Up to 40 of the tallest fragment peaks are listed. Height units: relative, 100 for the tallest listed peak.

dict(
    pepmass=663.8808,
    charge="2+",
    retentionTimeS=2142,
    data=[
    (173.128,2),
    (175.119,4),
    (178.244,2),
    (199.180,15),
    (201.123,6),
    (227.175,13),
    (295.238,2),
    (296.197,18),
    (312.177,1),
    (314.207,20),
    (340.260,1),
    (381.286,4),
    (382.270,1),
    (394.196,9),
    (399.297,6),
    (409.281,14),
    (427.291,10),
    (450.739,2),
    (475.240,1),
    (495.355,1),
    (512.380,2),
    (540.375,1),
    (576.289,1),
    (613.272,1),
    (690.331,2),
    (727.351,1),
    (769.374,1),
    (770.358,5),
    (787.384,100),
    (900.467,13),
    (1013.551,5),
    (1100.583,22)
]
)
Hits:
1) LLSLIPNTYHR	99%
Formula: C61H99N17O16; Precursor mass error: +1.1 ppm; Explained intensity: 95%; Order not fixed by the main ion series: none
Explained peaks: int LS-CO = 173.128, y1+ = 175.119, a2+ = 199.180, int LS = 201.123, b2+ = 227.175, b3-H2O+ = 296.197, y2+ = 312.177, b3+ = 314.207, y6++ = 394.196, a4+ = 399.297, b4-H2O+ = 409.281, b4+ = 427.291, y7++ = 450.739, y3+ = 475.240, a5+ = 512.380, b5+ = 540.375, y4+ = 576.289, int PNTYH = 613.272, y5+ = 690.331, y6-H2O+ = 769.374, y6-NH3+ = 770.358, y6+ = 787.384, y7+ = 900.467, y8+ = 1013.551, y9+ = 1100.583

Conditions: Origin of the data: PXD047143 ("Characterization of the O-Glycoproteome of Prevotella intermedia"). organism=Prevotella intermedia ATCC 25611 = DSM 20706. The proteins underwent trypsin digestion. Fragmentation was carried out by HCD, with Orbitrap Fusion Lumos as the instrument.